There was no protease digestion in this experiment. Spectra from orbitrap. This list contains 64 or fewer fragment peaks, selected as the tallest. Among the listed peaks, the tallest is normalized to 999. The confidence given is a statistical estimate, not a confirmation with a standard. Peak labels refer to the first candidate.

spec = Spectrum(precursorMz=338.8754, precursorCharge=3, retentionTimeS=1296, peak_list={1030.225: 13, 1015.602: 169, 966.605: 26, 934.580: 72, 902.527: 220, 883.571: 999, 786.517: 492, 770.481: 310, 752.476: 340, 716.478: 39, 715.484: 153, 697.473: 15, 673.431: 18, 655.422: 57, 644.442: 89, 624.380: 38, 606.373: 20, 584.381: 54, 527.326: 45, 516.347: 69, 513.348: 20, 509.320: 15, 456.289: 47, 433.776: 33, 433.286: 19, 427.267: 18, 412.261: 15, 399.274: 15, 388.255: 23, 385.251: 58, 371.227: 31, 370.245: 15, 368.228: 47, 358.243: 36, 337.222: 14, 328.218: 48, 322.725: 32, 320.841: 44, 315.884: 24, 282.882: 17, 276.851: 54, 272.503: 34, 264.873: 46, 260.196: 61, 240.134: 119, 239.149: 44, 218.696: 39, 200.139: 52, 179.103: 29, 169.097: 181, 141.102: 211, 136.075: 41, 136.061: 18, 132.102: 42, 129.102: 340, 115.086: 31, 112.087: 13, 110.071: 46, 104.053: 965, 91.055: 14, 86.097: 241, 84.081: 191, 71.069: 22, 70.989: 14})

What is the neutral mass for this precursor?
Multiplying (m/z − 1.00728) by 3 gives a neutral mass of 1013.604 Da.

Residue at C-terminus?
Leucine or isoleucine (L/I).

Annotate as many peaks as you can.
132.102 -> y1, 260.196 -> y2, 388.255 -> y3, 516.347 -> y4, 644.442 -> y5, 322.725 -> y5++, 715.484 -> y6, 358.243 -> y6++, 786.517 -> y7, 883.571 -> y8, 370.245 -> y3-H2O, 371.227 -> y3-NH3, 385.251 -> y7-NH3++, 433.776 -> y8-NH3++, 141.102 -> int(PA-CO), 169.097 -> int(PA), 200.139 -> int(AK), 240.134 -> int(PAA), 368.228 -> int(PAAK), 456.289 -> int(AKKQ), 513.348 -> int(KKQK), 624.380 -> int(PAAKKQ), 84.081 -> immonium K-NH3, 86.097 -> immonium L/I, 104.053 -> immonium M

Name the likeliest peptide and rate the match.
MPAAKKQKL, 0.99

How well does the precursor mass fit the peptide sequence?
Using the theoretical m/z of 338.8758, one obtains an error of -1.2 ppm.

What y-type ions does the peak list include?
y1, y2, y3, y4, y5, y6, y7 and y8.

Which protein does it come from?
Polycomb protein EED (EED, O75530), residues 15 to 23.

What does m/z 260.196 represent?
m/z 260.196 is y2: the last 2 residues (KL), charge 1+.